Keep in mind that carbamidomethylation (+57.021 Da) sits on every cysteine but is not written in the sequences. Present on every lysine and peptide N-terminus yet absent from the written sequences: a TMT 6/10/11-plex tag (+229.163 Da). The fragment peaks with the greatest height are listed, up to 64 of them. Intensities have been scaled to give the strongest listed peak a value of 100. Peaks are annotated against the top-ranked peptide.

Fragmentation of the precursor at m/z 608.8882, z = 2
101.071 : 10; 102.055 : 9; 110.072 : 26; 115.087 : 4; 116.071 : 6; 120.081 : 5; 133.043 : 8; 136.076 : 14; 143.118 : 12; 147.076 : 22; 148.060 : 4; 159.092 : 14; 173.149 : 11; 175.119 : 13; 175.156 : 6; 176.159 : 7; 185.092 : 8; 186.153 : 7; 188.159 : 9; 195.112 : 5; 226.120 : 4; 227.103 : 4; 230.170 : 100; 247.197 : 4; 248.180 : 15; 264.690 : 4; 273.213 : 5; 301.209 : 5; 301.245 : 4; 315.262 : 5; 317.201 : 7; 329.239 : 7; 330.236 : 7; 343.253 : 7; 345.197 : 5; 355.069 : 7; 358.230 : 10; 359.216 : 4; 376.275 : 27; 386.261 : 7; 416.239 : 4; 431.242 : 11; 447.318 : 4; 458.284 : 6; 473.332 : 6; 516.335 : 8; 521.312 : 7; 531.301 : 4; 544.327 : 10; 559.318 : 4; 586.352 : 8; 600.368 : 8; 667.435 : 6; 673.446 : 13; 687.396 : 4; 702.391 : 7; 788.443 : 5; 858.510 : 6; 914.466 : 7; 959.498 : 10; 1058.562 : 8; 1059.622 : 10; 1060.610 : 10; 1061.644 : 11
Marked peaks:
  376.275 y1
  673.446 y4
  317.201 b1
  431.242 b2
  544.327 b3
  516.335 a3
  600.368 parent-17^2+
  230.170 tag ion
Likeliest peptide: SNLPTVK
Confidence: very low

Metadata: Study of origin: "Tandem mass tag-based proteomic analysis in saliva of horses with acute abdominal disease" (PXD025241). Organism: Equus caballus. Conditions of this sample: material: saliva; mixed conditions: acute abdominal disease and healthy horses with pooled internal standard. Enzyme used for proteolysis: trypsin. Spectrometer: Q Exactive Plus.